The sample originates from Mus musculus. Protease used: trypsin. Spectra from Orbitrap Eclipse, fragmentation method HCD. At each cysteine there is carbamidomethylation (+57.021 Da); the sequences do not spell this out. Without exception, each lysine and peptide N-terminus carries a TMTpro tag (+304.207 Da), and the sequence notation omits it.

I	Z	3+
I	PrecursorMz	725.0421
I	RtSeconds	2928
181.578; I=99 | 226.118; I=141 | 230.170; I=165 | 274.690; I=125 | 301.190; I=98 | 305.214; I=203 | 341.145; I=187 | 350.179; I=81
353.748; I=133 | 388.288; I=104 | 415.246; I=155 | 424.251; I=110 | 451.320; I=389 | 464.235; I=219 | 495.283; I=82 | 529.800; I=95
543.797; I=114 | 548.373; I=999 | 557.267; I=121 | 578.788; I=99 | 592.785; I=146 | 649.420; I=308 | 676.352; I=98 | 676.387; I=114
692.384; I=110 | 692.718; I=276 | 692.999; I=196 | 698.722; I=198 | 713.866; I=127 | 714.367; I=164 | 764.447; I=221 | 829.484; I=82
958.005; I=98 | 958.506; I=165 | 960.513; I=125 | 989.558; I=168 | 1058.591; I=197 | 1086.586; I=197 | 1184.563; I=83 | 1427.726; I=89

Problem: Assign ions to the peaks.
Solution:
ion	m/z
y2	548.37
y1	451.32
y3	649.42
y4	764.45
b5 2+	464.24
cleaved tag	305.21
b8-H3PO4	1086.59
internal PQD	341.15
y6	989.56
b11-H3PO4 2+ isotope	714.37
b5-H3PO4 2+	415.25
b8 2+	592.79
internal PQ	226.12
b11-H3PO4 2+	713.87
y2 2+	274.69
b7 2+	557.27
b8-H3PO4 2+	543.80
p-H3PO4 3+	692.38
b3-H3PO4 2+	301.19
b8	1184.56
b5-H3PO4	829.48
y6 2+	495.28
b3 2+	350.18

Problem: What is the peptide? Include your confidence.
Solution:
* ARS[Phospho]LDEGAPQDTPK (prob. 0.99)

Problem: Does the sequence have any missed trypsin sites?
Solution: n = 1; after R2.

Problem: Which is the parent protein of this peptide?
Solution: RNA exonuclease 1 homolog (Rexo1, Q7TT28), residues 485 to 498.

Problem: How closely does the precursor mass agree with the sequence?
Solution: Taking 725.0430 as the calculated m/z, the error equals -1.3 ppm.

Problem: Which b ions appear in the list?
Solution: b3, b5, b7 and b8.